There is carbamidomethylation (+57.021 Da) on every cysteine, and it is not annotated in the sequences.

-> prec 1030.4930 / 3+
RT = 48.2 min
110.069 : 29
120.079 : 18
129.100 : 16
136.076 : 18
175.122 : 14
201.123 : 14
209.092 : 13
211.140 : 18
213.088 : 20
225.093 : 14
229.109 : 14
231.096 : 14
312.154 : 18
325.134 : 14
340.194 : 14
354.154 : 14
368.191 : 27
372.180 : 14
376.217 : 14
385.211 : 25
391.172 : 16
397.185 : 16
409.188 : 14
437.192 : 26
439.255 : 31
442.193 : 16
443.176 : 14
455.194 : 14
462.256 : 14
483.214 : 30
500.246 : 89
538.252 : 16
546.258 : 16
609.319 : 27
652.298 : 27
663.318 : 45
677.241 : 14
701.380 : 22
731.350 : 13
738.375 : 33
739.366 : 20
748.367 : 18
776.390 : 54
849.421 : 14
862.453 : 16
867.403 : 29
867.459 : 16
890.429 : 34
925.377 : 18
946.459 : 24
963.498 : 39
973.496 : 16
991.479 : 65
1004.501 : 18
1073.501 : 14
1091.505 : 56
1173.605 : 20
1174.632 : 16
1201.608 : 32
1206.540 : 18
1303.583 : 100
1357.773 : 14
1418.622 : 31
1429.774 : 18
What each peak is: y1 +R 175.122, y6 738.375, y9 +SHE 1091.505, y9++ 546.258, y10 +D 1206.540, y11 +P 1303.583, y11++ 652.298, y12 +D 1418.622, b4 500.246, b5 +Y 663.318, b6 +L 776.390, b7 +N 890.429, b8 +T 991.479, b10 +PL 1201.608, y9-H2O 1073.501, b3-NH3 368.191, b4-NH3 483.214, int(TV) 201.123, int(DP) 213.088, int(PLLD) 439.255, Imm-H 110.069, Imm-F 120.079, Imm-Y 136.076
Proposed peptide: RLDDYLNTPLLDEIDPDSHEEFTVSR 0.90
Monoisotopic mass: 3088.4625 Da; Order not fixed by the main ion series: R1-D4, P9-L10, L11-I14, S18-E20, E21-S25

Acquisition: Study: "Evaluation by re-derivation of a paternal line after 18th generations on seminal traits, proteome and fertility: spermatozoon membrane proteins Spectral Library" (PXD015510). Sample: Oryctolagus cuniculus cuniculus. The study asks whether 18 generations of selection for daily growth in a paternal rabbit line changed seminal traits, seminal plasma and sperm proteome, and fertility, comparing two groups re-derived from vitrified embryos. This dataset is the spectral library for spermatozoon membrane proteins, built from a pool of all membrane samples. Pooled sperm membrane protein extracts resolved by 1D SDS-PAGE, 5 gel slices in-gel trypsin digested; nanoLC C18 30-min gradient on TripleTOF 5600, data-dependent acquisition for SWATH spectral library. Peptides were produced with trypsin as the protease. The measurements were made on TripleTOF 5600.